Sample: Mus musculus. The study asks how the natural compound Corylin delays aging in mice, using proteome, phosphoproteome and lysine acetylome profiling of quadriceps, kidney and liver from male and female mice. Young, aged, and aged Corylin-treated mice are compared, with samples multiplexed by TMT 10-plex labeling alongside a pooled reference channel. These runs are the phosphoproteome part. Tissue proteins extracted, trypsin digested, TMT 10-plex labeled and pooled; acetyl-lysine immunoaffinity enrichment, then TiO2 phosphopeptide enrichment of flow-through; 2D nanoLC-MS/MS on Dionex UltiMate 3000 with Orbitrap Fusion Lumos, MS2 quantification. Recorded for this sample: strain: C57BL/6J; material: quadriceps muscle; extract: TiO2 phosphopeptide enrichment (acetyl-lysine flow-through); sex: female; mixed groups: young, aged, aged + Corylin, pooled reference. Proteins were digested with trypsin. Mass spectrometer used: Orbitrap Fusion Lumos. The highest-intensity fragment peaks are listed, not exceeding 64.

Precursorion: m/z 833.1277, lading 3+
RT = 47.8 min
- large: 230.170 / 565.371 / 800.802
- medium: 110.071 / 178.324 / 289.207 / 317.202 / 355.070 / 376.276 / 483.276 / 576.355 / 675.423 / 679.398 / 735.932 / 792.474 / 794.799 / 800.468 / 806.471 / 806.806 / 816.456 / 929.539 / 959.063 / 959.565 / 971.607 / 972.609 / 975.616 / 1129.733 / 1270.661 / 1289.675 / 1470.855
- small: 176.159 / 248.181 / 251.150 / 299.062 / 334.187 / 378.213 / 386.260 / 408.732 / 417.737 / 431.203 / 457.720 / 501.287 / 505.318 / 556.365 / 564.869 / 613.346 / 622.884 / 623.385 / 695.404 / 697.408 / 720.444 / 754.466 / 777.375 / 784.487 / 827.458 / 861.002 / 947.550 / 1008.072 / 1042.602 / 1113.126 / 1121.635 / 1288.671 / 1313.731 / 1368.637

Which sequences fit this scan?
1) (tmt)-SPS(ph)PVHLPEDPK(tmt)VAEK(tmt), 99%

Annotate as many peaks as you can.
y6++ 565.371, tag ion 230.170, b3-H3PO4 483.276, precursor-H3PO4+++ 800.468, y9++ 735.932, y6 1129.733, b1 317.202, b10-H3PO4 1270.661, y9 1470.855, Imm-H 110.071, y13++ M+1 959.565, y1 376.276, y3 576.355, b5-H3PO4 679.398, b6-H3PO4 816.456, y4 675.423, y13++ 959.063, a1 289.207, b7-H3PO4 929.539, y10++ 792.474, b10 1368.637, y2 505.318, internal HL 251.150, y11++ 861.002, internal PVH 334.187, b6-H3PO4++ 408.732, y7++ M+1 623.385, a2 386.260, b5 777.375, precursor-NH3+++ 827.458, internal PK(tmt)VAE 754.466, y7++ 622.884, y6-H2O++ 556.365, b6++ 457.720